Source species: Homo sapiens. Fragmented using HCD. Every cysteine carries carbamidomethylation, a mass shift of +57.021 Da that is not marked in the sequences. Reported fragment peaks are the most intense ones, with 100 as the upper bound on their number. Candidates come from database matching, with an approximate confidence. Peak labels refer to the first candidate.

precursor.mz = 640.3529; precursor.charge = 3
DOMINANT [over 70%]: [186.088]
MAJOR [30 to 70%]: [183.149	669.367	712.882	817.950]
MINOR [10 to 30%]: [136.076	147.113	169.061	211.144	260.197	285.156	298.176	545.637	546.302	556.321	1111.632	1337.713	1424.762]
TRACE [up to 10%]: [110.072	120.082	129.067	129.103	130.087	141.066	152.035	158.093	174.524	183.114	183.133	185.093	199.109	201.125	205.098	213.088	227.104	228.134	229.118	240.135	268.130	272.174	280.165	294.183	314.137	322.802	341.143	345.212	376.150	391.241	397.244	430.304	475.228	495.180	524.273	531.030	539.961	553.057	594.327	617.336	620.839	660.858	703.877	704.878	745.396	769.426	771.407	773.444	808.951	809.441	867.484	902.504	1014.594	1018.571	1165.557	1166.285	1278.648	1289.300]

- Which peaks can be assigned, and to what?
  m/z 147.11: y1
m/z 260.20: y2
m/z 391.24: y3
m/z 617.34: y5
m/z 773.44: y6
m/z 1014.59: y8
m/z 1111.63: y9
m/z 556.32: y9²⁺
m/z 620.84: y10²⁺
m/z 1337.71: y11
m/z 669.37: y11²⁺
m/z 1424.76: y12
m/z 712.88: y12²⁺
m/z 769.43: y13²⁺
m/z 817.95: y14²⁺
m/z 545.64: y14³⁺
m/z 867.48: y15²⁺
m/z 186.09: b2
m/z 285.16: b3
m/z 1018.57: b10
m/z 129.10: y1-H2O
m/z 130.09: y1-NH3
m/z 660.86: y11-NH3²⁺
m/z 703.88: y12-H2O²⁺
m/z 808.95: y14-H2O²⁺
m/z 809.44: y14-NH3²⁺
m/z 169.06: b2-NH3
m/z 268.13: b3-NH3
m/z 158.09: a2
m/z 183.11: int. IS-H2O
m/z 183.15: int. PI-CO
m/z 185.09: int. SP
m/z 199.11: int. PE-CO
m/z 201.13: int. IS
m/z 211.14: int. PI
m/z 227.10: int. PE
m/z 228.13: int. QV
m/z 280.17: int. PIS-H2O
m/z 298.18: int. PIS
m/z 314.14: int. SPE
m/z 397.24: int. VPIS
m/z 524.27: int. PISPE

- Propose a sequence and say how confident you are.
  GQVPISPEPLQRPEMLK
Confidence: 99%
Other possibilities: nothing close